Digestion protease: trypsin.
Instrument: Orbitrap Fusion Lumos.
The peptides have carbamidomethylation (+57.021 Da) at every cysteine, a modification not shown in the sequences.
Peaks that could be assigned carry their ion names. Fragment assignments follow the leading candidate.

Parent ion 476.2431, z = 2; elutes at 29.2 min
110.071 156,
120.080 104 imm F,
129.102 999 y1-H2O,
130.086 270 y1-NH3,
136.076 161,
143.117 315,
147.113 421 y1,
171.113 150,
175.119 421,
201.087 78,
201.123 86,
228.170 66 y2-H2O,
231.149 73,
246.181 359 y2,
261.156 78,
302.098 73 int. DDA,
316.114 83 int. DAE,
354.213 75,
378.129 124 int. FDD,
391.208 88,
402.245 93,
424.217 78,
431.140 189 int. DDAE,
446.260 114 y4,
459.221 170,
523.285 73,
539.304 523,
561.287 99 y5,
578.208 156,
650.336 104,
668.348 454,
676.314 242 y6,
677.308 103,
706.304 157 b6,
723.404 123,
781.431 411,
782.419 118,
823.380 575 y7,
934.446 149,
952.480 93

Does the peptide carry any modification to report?
None.

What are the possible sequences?
1. KFDDAEVK | 99%

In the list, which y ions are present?
y1, y2, y4, y5, y6 and y7.

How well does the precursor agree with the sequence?
The calculated m/z equals 476.2427; accordingly, the error equals +0.8 ppm.

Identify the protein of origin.
Heat shock 70 kDa protein cognate 5 (g.26036, A0A1B6FSQ0, Cuerna arida), residues 131 to 138.